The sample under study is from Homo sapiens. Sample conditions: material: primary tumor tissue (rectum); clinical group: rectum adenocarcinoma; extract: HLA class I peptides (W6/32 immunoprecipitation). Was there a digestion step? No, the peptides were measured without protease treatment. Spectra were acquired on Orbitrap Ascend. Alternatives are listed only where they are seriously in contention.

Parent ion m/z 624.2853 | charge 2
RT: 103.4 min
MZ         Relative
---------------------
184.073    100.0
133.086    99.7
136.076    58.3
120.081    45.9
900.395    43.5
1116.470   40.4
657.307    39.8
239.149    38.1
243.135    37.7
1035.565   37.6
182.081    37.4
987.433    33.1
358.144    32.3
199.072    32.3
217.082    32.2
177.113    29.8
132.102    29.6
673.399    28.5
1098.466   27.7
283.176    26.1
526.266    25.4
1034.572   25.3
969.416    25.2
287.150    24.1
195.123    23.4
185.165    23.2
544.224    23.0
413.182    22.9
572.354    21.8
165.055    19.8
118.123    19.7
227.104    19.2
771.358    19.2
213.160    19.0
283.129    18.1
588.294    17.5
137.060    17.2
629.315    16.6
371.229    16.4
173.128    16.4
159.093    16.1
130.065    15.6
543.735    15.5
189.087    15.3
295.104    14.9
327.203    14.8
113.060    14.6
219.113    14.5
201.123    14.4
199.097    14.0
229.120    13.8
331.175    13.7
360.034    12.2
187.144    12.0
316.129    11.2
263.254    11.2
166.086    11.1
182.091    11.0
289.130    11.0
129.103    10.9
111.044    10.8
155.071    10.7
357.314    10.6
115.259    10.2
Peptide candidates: {"MPEWIGGESEL": "very high"}
Formula: C55H82N12O19S | Monoisotopic mass: 1246.5540 Da | Error: +1.6 ppm | Share of listed intensity explained: 27% | Bonds covered: 7 of 10 | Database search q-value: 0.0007 | Protein match: Josephin-1 (JOSD1, Q15040) | Protein positions: 159-169 | Neutral mass: 1246.556 Da
Peak labels: {"b(8)": 900.40, "b(10)": 1116.47, "b(5)": 657.31, "y(2)-H2O": 243.14, "b(9)": 987.43, "b(3)": 358.14, "y(1)": 132.10, "b(10)-H2O": 1098.47, "internal PEWI": 526.27, "b(9)-H2O": 969.42, "b(4)": 544.22, "internal PEW": 413.18, "b(7)": 771.36, "a(5)": 629.32, "immonium W": 159.09}